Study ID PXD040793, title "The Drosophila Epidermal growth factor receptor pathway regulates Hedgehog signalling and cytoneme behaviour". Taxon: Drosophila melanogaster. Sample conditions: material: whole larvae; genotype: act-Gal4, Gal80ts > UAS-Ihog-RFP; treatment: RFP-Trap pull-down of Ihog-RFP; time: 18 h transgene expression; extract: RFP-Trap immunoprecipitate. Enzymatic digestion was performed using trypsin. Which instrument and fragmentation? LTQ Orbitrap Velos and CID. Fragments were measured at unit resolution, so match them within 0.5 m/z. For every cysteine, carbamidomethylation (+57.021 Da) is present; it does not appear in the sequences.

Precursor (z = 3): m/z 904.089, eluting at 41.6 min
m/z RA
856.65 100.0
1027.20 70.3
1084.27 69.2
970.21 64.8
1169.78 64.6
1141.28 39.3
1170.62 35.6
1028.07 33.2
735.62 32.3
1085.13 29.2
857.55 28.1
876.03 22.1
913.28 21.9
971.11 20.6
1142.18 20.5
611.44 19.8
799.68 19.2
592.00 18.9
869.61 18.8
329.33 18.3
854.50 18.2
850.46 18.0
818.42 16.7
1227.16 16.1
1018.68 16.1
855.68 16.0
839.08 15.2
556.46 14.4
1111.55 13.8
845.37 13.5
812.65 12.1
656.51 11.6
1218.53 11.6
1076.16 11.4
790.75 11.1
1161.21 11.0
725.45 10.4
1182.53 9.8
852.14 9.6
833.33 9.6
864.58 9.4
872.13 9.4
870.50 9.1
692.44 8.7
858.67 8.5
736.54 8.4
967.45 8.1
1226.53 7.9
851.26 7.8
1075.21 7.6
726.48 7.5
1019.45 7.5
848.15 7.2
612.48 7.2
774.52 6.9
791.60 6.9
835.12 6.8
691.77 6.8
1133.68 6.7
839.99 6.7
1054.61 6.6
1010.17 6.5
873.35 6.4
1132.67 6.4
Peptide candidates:
1. GSNNGNNNNLNQSAEAGSIENPGKPGR 0.99
PTMs: none; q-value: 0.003; From protein: Interference hedgehog (ihog, Q9VM64); Residues: 835-861; Measured neutral mass: 2709.245 Da; Peptide ends: one end was not made by the enzyme; Order not fixed by the main ion series: G1-N3, S13-A14, P22-K24, P25-R27
Ions assigned: {"329.33": "y(3)", "556.46": "y(11)++", "592.00": "y(12)++", "611.44": "y(6)", "612.48": "y(6) isotope", "656.51": "y(13)++", "725.45": "y(7)", "735.62": "y(15)++", "799.68": "y(16)++", "818.42": "y(24)+++", "854.50": "y(8)", "856.65": "y(17)++", "913.28": "y(18)++", "967.45": "y(9)", "970.21": "y(19)++", "1027.20": "y(20)++", "1054.61": "y(10)", "1075.21": "y(21)-H2O++", "1084.27": "y(21)++", "1111.55": "y(11)", "1141.28": "y(22)++", "1169.78": "y(23)++", "1182.53": "y(12)", "1226.53": "y(24)++"}